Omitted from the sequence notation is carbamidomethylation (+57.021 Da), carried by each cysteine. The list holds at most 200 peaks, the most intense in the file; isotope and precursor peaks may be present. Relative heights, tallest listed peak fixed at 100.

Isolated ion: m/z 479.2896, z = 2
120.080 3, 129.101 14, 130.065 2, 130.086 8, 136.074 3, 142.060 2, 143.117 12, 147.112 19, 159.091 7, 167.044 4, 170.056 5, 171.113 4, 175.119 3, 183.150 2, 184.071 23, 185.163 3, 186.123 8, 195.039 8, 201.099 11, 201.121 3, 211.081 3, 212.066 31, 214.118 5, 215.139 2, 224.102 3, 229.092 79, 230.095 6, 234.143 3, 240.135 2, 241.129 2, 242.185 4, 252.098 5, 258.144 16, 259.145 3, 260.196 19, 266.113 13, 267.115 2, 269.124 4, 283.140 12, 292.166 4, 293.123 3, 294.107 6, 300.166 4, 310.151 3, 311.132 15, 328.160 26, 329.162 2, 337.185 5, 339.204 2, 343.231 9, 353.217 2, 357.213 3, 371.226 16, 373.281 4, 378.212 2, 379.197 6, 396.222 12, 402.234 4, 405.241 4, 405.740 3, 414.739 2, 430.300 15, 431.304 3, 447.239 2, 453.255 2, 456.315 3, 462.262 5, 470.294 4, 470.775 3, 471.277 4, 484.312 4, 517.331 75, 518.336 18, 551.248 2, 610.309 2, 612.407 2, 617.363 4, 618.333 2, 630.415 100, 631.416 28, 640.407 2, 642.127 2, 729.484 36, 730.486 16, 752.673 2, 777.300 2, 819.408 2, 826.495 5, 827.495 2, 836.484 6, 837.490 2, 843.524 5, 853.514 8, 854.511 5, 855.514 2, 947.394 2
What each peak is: 129.10: y1-H2O; 130.09: y1-NH3; 143.12: GL-CO internal; 147.11: y1; 171.11: GL internal; 186.12: NV-CO internal; 201.10: a2; 201.12: IS internal; 211.08: b2-H2O; 212.07: b2-NH3; 214.12: NV internal; 229.09: b2; 230.10: b2 isotope; 240.14: ISG-H2O internal; 242.19: y2-H2O; 258.14: ISG internal; 259.15: ISG internal isotope; 260.20: y2; 300.17: a3; 310.15: b3-H2O; 311.13: b3-NH3; 328.16: b3; 329.16: b3 isotope; 357.21: VISG internal; 371.23: ISGL internal; 373.28: y3; 430.30: y4; 431.30: y4 isotope; 470.78: prec-NH3 2+; 517.33: y5; 518.34: y5 isotope; 612.41: y6-H2O; 630.42: y6; 631.42: y6 isotope; 729.48: y7; 730.49: y7 isotope; 826.50: y8-NH3; 827.50: y8-NH3 isotope; 843.52: y8
Likeliest peptide: NNVISGLLK (confidence 0.99)
Modified residues: none
Error: -0.9 ppm
Intensity explained: 72%
Source protein: Rad60/SUMO-like domain-containing protein (CELE_T04A8.8, Q22144)
Organism: Caenorhabditis elegans
Precursor neutral mass: 956.565 Da
Residues whose order the peaks leave open: none

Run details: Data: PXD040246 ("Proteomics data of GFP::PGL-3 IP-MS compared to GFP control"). Biological source: Caenorhabditis elegans. Recorded for this sample: material: embryos; treatment: heat stress (26 °C); extract: GFP-Trap immunoprecipitation. Enzymatic digestion was performed using trypsin. MS/MS on Orbitrap Exploris 480, fragmentation by HCD.